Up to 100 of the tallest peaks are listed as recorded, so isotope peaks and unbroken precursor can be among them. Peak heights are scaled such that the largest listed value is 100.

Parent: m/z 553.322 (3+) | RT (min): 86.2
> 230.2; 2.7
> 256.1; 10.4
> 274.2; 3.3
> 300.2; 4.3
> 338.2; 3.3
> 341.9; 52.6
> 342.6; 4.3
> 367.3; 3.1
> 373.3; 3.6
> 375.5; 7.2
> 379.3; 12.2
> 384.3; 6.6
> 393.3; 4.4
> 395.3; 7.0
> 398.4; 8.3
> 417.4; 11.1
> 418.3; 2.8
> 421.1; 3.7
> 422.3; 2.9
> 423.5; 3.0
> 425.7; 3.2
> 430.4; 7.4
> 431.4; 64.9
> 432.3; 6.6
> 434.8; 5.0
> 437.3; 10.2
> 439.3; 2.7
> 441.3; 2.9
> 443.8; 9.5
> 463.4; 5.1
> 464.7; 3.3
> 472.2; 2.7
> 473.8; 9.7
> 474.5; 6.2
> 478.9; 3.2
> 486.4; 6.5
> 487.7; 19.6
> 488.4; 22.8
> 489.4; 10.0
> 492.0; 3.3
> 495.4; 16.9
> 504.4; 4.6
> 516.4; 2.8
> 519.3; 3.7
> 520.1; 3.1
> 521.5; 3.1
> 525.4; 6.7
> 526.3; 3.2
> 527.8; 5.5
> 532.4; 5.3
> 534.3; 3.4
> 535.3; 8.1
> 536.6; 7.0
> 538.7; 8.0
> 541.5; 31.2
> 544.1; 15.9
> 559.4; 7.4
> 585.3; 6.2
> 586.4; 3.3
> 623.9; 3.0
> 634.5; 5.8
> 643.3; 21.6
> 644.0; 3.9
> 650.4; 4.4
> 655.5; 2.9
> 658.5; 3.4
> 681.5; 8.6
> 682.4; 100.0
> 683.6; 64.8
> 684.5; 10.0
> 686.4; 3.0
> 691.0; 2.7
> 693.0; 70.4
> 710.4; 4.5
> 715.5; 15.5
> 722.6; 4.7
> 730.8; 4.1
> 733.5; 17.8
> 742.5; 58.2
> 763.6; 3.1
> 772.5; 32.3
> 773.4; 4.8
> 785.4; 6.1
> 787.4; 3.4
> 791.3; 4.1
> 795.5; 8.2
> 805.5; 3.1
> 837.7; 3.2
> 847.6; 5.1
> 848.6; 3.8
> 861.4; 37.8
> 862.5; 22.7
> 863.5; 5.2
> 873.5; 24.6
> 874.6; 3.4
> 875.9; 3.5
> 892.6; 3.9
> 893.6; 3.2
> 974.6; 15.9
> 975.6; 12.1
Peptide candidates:
- SSVVNK[+57.0215]LTGGVEGLLK (likely)
Measured neutral mass: 1656.944 Da
Marked peaks:
m/z 256.1: b3-H2O+
m/z 274.2: b3+
m/z 430.4: y4+
m/z 437.3: y9++
m/z 443.8: b8++
m/z 495.4: y14+++
m/z 541.5: b11-H2O++ or y5-H2O+
m/z 559.4: y5+
m/z 643.3: b13++ or y12++
m/z 658.5: y6+
m/z 693.0: y13++
m/z 715.5: y7+
m/z 733.5: y14-H2O++
m/z 742.5: y14++
m/z 772.5: y8+
m/z 773.4: y8+ isotope
m/z 785.4: b7+
m/z 873.5: y9+
m/z 874.6: y9+ isotope

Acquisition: The origin of the sample is Staphylococcus aureus subsp. aureus str. Newman. Conditions of this sample: strain: Newman; material: cells; medium: chemically defined medium without methionine; treatment: methionine addition after methionine deprivation; dose: 10 mM methionine; time: 240 min after methionine addition; method: Orbitrap Elite, label-free. The proteins underwent trypsin digestion. For these spectra the fragmentation method was CID. Fragment masses are of low resolution, good to about 0.5 m/z.